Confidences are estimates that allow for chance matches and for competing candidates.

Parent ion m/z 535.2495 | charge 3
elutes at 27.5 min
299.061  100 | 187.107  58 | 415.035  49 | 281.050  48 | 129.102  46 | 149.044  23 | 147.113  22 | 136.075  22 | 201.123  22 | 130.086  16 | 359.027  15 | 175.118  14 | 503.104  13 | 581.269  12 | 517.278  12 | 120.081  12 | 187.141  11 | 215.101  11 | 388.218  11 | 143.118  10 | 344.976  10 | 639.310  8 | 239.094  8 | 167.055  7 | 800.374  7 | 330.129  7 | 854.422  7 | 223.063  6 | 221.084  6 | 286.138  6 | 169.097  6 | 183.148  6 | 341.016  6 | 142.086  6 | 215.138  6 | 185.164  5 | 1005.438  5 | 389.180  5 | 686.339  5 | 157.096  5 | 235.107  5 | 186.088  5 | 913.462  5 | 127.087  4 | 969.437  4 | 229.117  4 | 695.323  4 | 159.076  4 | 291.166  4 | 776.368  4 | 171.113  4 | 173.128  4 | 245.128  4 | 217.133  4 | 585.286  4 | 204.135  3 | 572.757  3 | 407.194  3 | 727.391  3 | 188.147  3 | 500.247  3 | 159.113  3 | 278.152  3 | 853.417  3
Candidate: DVDIGVNDHGANSYK
Confidence: 0.99
Chemical formula: C67H102N20O26 | Mass error: -0.5 ppm | Share of listed intensity explained: 30% | Backbone bonds with an ion: 7 of 14 | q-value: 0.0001 | Neutral mass: 1602.727 Da
What each peak is:
  129.102 y1-H2O
  130.086 y1-NH3
  136.075 Imm-Y
  147.113 y1
  187.107 a2
  215.101 b2
  286.138 internal-DIG
  330.129 b3
  572.757 y11-NH3++
  581.269 y11++
  639.310 y6
  695.323 y13++
  776.368 y7
  1005.438 y9

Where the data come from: organism=Arabidopsis thaliana. Proteins were proteolysed with trypsin. MS/MS on Orbitrap Exploris 480, fragmentation by HCD.